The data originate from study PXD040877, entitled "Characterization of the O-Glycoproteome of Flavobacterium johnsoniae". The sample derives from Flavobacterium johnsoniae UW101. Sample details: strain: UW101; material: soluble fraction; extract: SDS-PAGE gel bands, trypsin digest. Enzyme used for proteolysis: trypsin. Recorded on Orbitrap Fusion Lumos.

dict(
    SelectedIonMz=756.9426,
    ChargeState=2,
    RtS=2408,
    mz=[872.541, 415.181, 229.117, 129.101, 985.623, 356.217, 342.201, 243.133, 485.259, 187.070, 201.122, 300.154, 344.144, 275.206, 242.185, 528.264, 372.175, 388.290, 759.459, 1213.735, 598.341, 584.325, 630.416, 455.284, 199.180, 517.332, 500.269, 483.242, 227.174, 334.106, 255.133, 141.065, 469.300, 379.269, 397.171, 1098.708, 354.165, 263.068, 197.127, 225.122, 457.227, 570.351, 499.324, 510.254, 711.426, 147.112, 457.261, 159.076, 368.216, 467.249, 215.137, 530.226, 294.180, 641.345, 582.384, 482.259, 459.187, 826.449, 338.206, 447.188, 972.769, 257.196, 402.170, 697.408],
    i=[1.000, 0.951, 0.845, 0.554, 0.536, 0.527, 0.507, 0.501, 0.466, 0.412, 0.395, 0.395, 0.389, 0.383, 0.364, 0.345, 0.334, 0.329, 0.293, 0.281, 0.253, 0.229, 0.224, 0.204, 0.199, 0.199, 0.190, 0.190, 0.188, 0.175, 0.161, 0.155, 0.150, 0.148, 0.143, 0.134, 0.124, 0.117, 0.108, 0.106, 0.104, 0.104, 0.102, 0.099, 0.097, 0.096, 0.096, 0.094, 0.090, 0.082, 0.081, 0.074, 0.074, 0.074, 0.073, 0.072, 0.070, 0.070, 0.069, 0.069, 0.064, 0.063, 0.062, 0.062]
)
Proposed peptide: ADIDLIIEIELKK (prob. 99%)
Mods: none | Chemical formula: C69H121N15O22 | Error: -6.9 ppm | Bonds covered: 11 of 12 | Measured neutral mass: 1511.871 Da | Order not shown by the fragments: A1-D2
What each peak is:
y1-H2O	129.101
y1	147.112
a2	159.076
b2	187.070
LI-CO internal	199.180
DI-CO internal	201.122
IE-CO internal	215.137
IE-H2O internal	225.122
LI internal	227.174
DI internal	229.117
LK internal	242.185
IE internal	243.133
y2-H2O	257.196
y2	275.206
b3	300.154
IIE-H2O internal	338.206
IDL internal	342.201
DID internal	344.144
EIE-H2O internal	354.165
IIE internal	356.217
EIE internal	372.175
y3	388.290
b4-H2O	397.171
b4	415.181
IDLI internal	455.284
DIDL internal	457.227
LIIE internal	469.300
IEIE internal	485.259
y4-H2O	499.324
a5	500.269
b5-H2O	510.254
y4	517.332
b5	528.264
y5	630.416
b6	641.345
y6	759.459
y7	872.541
y8	985.623
y9	1098.708
y10	1213.735